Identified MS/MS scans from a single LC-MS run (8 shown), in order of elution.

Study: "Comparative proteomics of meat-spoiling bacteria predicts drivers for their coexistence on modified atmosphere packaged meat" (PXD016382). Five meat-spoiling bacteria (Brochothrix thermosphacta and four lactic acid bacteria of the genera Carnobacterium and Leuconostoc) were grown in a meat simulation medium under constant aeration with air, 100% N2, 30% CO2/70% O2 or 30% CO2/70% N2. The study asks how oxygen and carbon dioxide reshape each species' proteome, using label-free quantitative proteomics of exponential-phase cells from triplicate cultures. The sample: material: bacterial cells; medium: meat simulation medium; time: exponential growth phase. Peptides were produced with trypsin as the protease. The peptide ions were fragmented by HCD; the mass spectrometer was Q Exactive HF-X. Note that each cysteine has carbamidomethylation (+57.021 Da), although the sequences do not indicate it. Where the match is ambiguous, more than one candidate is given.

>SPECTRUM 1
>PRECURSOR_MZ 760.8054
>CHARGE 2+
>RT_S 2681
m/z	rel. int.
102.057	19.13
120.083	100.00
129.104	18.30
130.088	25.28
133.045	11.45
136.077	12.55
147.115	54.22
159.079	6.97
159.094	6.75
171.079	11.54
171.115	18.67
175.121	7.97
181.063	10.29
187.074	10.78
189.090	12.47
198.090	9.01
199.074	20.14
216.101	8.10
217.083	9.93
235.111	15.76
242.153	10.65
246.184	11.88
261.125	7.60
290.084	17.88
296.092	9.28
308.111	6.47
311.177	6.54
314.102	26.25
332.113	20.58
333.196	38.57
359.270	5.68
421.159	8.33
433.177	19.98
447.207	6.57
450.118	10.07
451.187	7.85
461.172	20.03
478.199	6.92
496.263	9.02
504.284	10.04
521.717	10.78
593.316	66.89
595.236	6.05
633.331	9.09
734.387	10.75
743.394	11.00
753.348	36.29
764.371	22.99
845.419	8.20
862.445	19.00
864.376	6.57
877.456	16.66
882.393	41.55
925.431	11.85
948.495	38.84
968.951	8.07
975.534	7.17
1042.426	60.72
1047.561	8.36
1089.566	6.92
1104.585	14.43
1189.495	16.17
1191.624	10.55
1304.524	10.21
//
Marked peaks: y1 at 147.115, y2 at 333.196, y3 at 496.263, y4 at 593.316, y5 at 753.348, y6 at 882.393, y7 at 1042.426, y7++ at 521.717, y8 at 1189.495, y9 at 1304.524, b2 at 217.083, b3 at 332.113, y1-H2O at 129.104, y1-NH3 at 130.088, y6-H2O at 864.376, b2-H2O at 199.074, b3-H2O at 314.102, b4-H2O at 461.172, a1 at 102.057, a2 at 189.090, internal-PY at 261.125, internal-CE at 290.084, internal-FC at 308.111, internal-CPY at 421.159, internal-PYW at 447.207, internal-CEC at 450.118, immonium F at 120.083, immonium C(cam) at 133.045, immonium Y at 136.077, immonium W at 159.094
First choice: ESDFCECPYWK (0.99)
Probable co-eluting peptide: LGASSGVAIMEGQTAK (2+), giving b2 at 171.115, b3 at 242.153, y5 at 504.284, y6 at 633.331, y7 at 764.371, y8 at 877.456, y9 at 948.495, y10 at 1047.561, y11 at 1104.585, y12 at 1191.624

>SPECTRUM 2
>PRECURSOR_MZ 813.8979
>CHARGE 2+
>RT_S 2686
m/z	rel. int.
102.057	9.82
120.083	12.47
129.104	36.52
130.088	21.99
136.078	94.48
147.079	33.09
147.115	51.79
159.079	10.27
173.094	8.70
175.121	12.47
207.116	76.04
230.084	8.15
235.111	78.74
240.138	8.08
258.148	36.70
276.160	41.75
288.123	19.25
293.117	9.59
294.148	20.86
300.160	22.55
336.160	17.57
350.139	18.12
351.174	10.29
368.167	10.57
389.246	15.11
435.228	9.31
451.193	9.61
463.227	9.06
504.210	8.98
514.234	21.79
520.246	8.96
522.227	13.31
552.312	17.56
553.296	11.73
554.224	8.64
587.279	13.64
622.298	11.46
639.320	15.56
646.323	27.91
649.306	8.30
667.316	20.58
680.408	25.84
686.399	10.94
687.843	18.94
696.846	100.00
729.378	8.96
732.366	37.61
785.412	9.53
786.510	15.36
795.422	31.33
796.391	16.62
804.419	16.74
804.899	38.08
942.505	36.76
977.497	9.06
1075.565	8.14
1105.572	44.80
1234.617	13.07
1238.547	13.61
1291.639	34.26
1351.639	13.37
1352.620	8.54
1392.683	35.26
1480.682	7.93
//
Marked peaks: y1 at 147.115, y2 at 276.160, y3 at 389.246, y4 at 552.312, y5 at 680.408, y7 at 942.505, y8 at 1105.572, y9 at 1234.617, y10 at 1291.639, y10++ at 646.323, y11 at 1392.683, y11++ at 696.846, y12++ at 732.366, b2 at 235.111, b3 at 336.160, b5 at 522.227, b10 at 1238.547, b11 at 1351.639, b12 at 1480.682, y1-H2O at 129.104, y1-NH3 at 130.088, y2-H2O at 258.148, y11-H2O++ at 687.843, b11-H2O++ at 667.316, a2 at 207.116, p-H2O++ at 804.899, internal-TG at 159.079, internal-AT at 173.094, internal-TGE at 288.123, internal-EY at 293.117, internal-GEY at 350.139, immonium E at 102.057, immonium F at 120.083, immonium Y at 136.078
First choice: YATGEYFDKYIEK (0.99)

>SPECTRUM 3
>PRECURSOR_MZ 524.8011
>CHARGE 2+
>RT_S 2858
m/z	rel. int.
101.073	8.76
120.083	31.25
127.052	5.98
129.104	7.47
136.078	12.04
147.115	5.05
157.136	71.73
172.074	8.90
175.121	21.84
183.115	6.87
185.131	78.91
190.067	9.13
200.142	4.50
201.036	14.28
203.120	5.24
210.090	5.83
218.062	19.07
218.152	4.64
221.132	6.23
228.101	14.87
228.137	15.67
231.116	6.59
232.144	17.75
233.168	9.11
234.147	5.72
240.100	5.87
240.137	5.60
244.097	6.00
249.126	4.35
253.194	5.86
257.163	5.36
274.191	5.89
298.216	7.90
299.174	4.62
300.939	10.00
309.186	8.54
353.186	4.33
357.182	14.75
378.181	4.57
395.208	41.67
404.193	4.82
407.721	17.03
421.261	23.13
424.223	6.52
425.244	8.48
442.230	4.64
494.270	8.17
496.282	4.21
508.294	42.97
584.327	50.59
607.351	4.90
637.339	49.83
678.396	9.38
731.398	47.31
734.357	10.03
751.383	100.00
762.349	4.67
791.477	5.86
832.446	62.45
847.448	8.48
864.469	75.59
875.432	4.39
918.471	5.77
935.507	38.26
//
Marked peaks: y1 at 175.121, y2 at 232.144, y3 at 395.208, y4 at 508.294, y5 at 637.339, y6 at 751.383, y7 at 864.469, y8 at 935.507, b2 at 185.131, b3 at 298.216, y3-NH3 at 378.181, y6-NH3 at 734.357, y7-NH3 at 847.448, y7-NH3++ at 424.223, a2 at 157.136, internal-LN-CO at 200.142, internal-LN at 228.137, internal-NE at 244.097, internal-ALN at 299.174, internal-LNE at 357.182, immonium Y at 136.078
First choice: LALNELYGR (0.99)
Probable co-eluting peptide: EQIAIFEAK (2+), giving y1 at 147.115, y2 at 218.152, y4 at 494.270, y5 at 607.351, y6 at 678.396, y7 at 791.477

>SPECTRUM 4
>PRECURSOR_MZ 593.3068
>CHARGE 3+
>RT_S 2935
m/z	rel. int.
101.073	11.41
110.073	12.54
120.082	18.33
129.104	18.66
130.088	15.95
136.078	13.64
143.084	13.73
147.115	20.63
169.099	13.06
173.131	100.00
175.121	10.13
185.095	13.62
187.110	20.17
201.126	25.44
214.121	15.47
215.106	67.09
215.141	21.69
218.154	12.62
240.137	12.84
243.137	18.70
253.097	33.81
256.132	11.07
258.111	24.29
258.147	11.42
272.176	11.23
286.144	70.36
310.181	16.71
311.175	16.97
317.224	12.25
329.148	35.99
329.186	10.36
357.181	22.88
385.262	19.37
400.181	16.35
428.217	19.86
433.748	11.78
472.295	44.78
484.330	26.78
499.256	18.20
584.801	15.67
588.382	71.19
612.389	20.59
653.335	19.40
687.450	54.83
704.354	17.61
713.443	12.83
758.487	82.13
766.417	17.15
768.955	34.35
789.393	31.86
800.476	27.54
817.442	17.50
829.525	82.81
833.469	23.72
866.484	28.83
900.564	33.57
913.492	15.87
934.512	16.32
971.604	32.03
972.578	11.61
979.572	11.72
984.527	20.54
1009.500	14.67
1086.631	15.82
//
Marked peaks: y1 at 147.115, y2 at 310.181, y9 at 1009.500, y14++ at 789.393, b2 at 201.126, b3 at 258.147, b9++ at 499.256, y1-H2O at 129.104, y1-NH3 at 130.088, b3-H2O at 240.137, a2 at 173.131, immonium H at 110.073, immonium F at 120.082, immonium Y at 136.078
First choice: TVGFNHIDLEAAAEYK (0.90)
Probable co-eluting peptide: VDAAAAVGTLVAK (2+), giving b2 at 215.106, y2 at 218.154, b3 at 286.144, y3 at 317.224, b4 at 357.181, b5 at 428.217, y6 at 588.382, y7 at 687.450, y8 at 758.487, y9 at 829.525, y10 at 900.564, y11 at 971.604, y12 at 1086.631

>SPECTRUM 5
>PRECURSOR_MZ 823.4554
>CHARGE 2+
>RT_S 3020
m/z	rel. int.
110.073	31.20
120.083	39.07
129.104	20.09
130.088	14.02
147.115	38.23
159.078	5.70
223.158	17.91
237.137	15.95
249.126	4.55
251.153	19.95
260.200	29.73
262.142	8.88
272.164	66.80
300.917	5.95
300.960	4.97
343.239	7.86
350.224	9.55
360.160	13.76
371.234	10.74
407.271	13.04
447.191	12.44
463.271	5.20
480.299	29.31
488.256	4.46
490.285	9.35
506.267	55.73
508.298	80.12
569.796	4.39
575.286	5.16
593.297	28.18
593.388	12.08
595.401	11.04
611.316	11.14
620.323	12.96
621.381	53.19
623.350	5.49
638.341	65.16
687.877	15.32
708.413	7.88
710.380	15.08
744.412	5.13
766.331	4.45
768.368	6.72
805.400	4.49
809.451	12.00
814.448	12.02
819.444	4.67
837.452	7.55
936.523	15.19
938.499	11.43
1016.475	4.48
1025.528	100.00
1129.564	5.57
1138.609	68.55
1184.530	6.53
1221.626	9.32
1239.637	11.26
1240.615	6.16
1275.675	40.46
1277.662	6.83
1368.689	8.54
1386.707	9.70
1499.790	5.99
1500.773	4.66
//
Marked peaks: y1 at 147.115, y2 at 260.200, y3 at 407.271, y5 at 623.350, y6 at 710.380, y7 at 809.451, y8 at 938.499, y9 at 1025.528, y10 at 1138.609, y11 at 1275.675, y11++ at 638.341, y12++ at 687.877, y13++ at 744.412, b2 at 159.078, b3 at 272.164, b4 at 371.234, b5 at 508.298, b6 at 621.381, b7 at 708.413, b8 at 837.452, b9 at 936.523, b11++ at 569.796, b12 at 1239.637, b12++ at 620.323, b13 at 1386.707, b14 at 1499.790, y1-H2O at 129.104, y1-NH3 at 130.088, b5-H2O at 490.285, b8-H2O at 819.444, b12-H2O at 1221.626, b12-H2O++ at 611.316, b13-H2O at 1368.689, a4 at 343.239, a5 at 480.299, a6 at 593.388, p-H2O++ at 814.448, internal-HI-CO at 223.158, internal-VH at 237.137, internal-TF at 249.126, internal-HI at 251.153, internal-LVH at 350.224, immonium H at 110.073, immonium F at 120.083
First choice: TGLVHISEVSDTFIK (0.99)

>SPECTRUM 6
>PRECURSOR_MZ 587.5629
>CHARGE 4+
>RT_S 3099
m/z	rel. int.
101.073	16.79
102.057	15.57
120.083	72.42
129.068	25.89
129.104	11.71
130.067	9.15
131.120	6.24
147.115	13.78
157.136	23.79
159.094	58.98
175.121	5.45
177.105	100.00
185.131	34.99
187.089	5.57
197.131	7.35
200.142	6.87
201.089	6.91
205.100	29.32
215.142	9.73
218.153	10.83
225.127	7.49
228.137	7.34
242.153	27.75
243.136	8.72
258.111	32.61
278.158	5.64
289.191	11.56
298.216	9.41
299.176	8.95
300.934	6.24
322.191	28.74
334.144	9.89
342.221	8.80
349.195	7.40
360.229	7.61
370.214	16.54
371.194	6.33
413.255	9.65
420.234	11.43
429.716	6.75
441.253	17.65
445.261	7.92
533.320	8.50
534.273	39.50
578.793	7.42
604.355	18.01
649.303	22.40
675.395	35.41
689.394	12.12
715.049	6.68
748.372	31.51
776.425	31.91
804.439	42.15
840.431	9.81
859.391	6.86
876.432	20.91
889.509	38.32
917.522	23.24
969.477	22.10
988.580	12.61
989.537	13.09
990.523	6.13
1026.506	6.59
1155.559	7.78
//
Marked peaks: y1 at 147.115, y6 at 689.394, y7 at 776.425, y8 at 889.509, y8++ at 445.261, y9 at 988.580, y19+++ at 715.049, b2 at 205.100, b3 at 334.144, y1-H2O at 129.104, b2-H2O at 187.089, b11-H2O at 1155.559, a2 at 177.105, immonium E at 102.057, immonium F at 120.083, immonium W at 159.094
First choice: GFEITRDPDAAWVLSGDKLEK (0.90)
Probable co-eluting peptide: GAELEAAIAAMK (2+), giving b2 at 129.068, b3 at 258.111, y2 at 278.158, y3 at 349.195, b4 at 371.194, y4 at 420.234, y5 at 533.320, y6 at 604.355, y7 at 675.395, y8 at 804.439, y9 at 917.522

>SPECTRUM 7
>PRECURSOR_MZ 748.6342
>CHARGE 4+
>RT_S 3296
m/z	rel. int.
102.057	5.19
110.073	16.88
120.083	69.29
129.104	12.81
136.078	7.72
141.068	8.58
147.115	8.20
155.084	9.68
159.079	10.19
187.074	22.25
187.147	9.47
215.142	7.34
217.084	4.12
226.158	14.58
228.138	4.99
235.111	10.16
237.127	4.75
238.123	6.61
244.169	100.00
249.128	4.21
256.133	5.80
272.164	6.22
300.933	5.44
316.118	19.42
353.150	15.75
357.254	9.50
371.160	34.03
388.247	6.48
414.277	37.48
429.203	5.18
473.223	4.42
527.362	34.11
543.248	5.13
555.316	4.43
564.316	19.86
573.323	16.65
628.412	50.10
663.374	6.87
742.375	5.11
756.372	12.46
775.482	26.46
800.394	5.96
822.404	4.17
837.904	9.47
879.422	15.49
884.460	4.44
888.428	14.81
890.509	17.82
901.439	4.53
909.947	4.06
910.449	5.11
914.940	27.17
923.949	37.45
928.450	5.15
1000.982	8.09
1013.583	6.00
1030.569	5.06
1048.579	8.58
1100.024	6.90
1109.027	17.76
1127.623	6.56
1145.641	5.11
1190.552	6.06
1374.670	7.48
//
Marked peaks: y1 at 147.115, y2 at 244.169, y3 at 357.254, y4 at 414.277, y5 at 527.362, y6 at 628.412, y7 at 775.482, y7++ at 388.247, y8 at 890.509, y10 at 1048.579, y11 at 1145.641, y11++ at 573.323, b2 at 187.074, b3 at 316.118, b4 at 429.203, b5 at 543.248, b7 at 800.394, b8 at 928.450, b10 at 1190.552, b12 at 1374.670, b13++ at 756.372, b14++ at 837.904, b15++ at 888.428, b16++ at 923.949, b18++ at 1000.982, b20++ at 1109.027, y1-H2O at 129.104, y2-H2O at 226.158, y10-H2O at 1030.569, y11-H2O at 1127.623, y11-H2O++ at 564.316, b8-H2O at 910.449, b15-H2O++ at 879.422, b16-H2O++ at 914.940, b20-H2O++ at 1100.024, a2 at 159.079, internal-PG at 155.084, internal-TI-CO at 187.147, internal-TI at 215.142, internal-TD at 217.084, internal-LN at 228.138, internal-PGT-H2O at 238.123, internal-FT at 249.128, internal-PGT at 256.133, internal-TIG at 272.164, internal-PGTD at 371.160, internal-HYTA at 473.223, immonium E at 102.057, immonium H at 110.073, immonium F at 120.083, immonium Y at 136.078
First choice: ADELNKEQFDALHYTAPGTDFTIGLPK (0.99)

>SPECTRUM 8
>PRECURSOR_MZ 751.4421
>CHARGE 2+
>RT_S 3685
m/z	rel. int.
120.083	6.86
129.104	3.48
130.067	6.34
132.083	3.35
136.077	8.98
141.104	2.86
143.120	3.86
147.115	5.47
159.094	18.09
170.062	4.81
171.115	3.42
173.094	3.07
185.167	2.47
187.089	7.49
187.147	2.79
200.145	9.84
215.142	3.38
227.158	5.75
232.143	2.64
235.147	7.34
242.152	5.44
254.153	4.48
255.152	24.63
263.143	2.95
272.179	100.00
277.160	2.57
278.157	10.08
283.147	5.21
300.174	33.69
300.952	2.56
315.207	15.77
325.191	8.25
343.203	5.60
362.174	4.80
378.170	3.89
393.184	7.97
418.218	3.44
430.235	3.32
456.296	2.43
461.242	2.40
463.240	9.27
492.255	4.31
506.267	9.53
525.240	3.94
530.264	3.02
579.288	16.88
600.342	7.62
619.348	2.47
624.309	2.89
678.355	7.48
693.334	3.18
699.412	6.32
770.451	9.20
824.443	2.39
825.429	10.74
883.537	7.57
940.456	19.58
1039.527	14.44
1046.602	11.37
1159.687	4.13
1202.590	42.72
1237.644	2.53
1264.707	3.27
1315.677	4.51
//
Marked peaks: y1 at 147.115, y3 at 315.207, y4 at 430.235, y6 at 600.342, y7 at 699.412, y8 at 770.451, y9 at 883.537, y10 at 1046.602, y11 at 1159.687, b2 at 171.115, b4 at 343.203, b6 at 619.348, y1-H2O at 129.104, b3-H2O at 254.153, b4-H2O at 325.191, a2 at 143.120, immonium Y at 136.077
First choice: GLTALYLAVGLDPAK (0.99)
Probable co-eluting peptide: WIYVDFVSVDMK (2+), giving y2 at 278.157, b2 at 300.174, y3 at 393.184, b3 at 463.240, y4 at 492.255, y5 at 579.288, y6 at 678.355, y7 at 825.429, y8 at 940.456, y9 at 1039.527, y10 at 1202.590, y11 at 1315.677